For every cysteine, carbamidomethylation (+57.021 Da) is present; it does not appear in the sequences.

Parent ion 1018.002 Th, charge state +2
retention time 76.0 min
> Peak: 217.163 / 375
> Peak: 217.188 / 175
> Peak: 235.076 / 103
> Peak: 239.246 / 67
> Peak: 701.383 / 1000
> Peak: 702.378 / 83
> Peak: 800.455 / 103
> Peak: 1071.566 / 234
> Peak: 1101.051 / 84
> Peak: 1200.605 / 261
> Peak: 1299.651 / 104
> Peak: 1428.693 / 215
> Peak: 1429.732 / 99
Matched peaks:
m/z 235.08: b2
m/z 701.38: y7
m/z 800.46: y8
m/z 1071.57: y11
m/z 1200.61: y12
Call: M[+15.9949]STTGIEVEGVDVPAEGLSK
Match probability: 90%
Modifications: oxidation on M1; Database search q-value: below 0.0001; Protein's organism: Streptococcus mutans

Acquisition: The sample analysed here came from Streptococcus mutans serotype C. Conditions of this sample: material: cytoplasmic membrane; medium: Terleckyj defined medium; genotype: sfp deletion. Digestion was done with trypsin. Note that the instrument was Q Exactive HF.